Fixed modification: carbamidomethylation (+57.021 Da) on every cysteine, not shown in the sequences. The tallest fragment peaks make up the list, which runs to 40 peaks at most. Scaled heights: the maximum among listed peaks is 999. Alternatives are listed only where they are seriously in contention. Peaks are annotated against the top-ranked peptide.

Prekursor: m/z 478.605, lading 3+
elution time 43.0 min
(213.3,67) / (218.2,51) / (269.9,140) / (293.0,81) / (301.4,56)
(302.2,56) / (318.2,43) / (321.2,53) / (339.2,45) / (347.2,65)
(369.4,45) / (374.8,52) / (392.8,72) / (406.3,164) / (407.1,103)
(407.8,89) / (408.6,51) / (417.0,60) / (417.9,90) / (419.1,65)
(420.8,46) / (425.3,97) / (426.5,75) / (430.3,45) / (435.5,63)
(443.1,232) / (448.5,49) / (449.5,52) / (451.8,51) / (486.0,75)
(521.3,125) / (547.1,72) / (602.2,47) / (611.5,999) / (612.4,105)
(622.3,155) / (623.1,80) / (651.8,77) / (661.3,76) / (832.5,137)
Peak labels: -
Candidate: none found
Observed mass: 1432.793 Da

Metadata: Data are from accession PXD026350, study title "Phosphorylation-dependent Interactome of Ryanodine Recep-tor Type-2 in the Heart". Taxon: Mus musculus. Experimental condition: material: heart ventricle lysate. Enzyme: trypsin. How were the spectra acquired? On LTQ Orbitrap Discovery, using CID. Fragments were measured at unit resolution, so match them within 0.5 m/z.